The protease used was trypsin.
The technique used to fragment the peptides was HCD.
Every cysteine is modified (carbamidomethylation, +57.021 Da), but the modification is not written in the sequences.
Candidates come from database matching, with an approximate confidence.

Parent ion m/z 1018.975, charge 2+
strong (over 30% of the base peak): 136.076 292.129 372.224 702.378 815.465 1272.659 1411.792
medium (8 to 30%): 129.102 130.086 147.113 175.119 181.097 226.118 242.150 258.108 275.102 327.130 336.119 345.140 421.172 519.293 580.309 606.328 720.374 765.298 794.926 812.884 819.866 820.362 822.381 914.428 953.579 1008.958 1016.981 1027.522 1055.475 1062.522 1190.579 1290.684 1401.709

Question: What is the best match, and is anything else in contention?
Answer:
1. YQESQEPLNEVNSFPQK (probable)

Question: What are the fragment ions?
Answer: 1272.659 [y11], 372.224 [y3], 292.129 [b2], 136.076 [immonium Y], 421.172 [b3], 129.102 [y1-H2O], 147.113 [y1], 226.118 [internal PQ], 258.108 [internal QE], 720.374 [y6], 1401.709 [y12], 765.298 [b6], 327.130 [internal QES-H2O], 275.102 [b2-NH3], 1062.522 [y9], 606.328 [y5], 345.140 [internal QES], 519.293 [y4], 130.086 [y1-NH3]

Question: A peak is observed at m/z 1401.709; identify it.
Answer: At m/z 1401.709: y12, corresponding to the last 12 residues (EPLNEVNSFPQK), charge 1+.